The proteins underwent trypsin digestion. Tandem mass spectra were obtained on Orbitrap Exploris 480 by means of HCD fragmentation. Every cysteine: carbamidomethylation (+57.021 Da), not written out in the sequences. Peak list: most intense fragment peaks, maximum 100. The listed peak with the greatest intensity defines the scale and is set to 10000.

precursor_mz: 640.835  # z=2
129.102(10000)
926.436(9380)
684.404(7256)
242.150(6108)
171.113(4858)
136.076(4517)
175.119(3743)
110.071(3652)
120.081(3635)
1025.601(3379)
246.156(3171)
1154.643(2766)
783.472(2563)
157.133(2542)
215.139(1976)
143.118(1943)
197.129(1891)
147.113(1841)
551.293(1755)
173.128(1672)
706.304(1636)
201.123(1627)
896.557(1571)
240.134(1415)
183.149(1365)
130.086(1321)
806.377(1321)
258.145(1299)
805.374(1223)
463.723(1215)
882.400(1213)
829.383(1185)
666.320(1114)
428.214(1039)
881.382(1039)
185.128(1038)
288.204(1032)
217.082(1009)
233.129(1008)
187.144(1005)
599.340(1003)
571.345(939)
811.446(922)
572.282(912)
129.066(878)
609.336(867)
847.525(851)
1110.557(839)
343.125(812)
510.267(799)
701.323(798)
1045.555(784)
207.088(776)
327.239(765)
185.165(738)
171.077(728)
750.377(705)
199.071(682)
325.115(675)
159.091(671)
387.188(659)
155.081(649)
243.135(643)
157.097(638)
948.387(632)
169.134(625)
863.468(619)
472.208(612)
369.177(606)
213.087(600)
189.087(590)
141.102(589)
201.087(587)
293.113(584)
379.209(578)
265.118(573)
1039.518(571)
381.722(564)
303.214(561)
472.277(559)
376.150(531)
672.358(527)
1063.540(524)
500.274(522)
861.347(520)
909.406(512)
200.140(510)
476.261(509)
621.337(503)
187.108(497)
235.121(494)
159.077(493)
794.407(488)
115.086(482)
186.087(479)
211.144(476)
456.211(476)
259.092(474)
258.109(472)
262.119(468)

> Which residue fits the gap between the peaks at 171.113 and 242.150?
For a gap of 71.037, the match is alanine (A), with residue mass 71.037.

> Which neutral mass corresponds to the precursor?
1279.655 Da, which is the difference m/z − 1.00728 multiplied by 2.

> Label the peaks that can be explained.
175.119: y1
551.293: y4
666.320: y5
829.383: y6
926.436: y7
463.723: y7 2+
1039.518: y8
1110.557: y9
171.113: b2
242.150: b3
909.406: y7-NH3
143.118: a2
376.150: internal PYD
136.076: imm Y

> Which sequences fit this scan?
VAALPYDVYNR
Posterior probability: 99%

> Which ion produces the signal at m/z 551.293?
Peak at m/z 551.293, assigned y4: the last 4 residues (VYNR), charge 1+.

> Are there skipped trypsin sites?
No, none.

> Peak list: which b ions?
b2 and b3.